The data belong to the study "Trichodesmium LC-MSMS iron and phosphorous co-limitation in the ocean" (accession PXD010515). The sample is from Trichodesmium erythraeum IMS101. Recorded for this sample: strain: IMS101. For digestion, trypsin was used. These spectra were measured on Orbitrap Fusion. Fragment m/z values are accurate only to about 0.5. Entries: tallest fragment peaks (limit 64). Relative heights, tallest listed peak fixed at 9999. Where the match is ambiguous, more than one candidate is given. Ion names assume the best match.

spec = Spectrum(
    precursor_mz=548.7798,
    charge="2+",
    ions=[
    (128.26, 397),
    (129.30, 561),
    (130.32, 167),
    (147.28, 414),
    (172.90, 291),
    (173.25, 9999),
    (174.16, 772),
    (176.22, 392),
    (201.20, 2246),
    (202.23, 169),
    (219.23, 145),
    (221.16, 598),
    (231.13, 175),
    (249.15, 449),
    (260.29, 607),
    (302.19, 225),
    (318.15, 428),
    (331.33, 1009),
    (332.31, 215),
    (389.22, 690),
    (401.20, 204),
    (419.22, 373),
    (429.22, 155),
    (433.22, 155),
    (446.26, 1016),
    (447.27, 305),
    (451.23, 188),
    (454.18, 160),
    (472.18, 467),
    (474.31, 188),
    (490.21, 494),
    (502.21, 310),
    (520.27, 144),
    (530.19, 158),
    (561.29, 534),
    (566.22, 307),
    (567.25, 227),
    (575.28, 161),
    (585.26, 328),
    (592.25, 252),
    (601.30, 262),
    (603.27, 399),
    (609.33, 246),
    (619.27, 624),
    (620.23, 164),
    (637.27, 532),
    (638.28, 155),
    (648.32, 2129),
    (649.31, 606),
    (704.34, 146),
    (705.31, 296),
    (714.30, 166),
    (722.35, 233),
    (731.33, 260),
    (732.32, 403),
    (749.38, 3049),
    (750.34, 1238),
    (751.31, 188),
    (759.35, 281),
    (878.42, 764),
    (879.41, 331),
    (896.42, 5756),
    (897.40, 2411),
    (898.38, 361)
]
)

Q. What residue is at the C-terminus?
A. Lysine, written K.

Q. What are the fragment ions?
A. 260.29 is y2; 331.33 is y3; 446.26 is y4; 561.29 is y5; 648.32 is y6; 749.38 is y7; 896.42 is y8; 201.20 is b2; 731.33 is y7-H2O; 732.32 is y7-NH3; 878.42 is y8-H2O; 173.25 is a2; 447.27 is y4 M+1; 649.31 is y6 M+1; 750.34 is y7 M+1; 897.40 is y8 M+1

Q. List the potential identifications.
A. TVFTSDDALK [99%]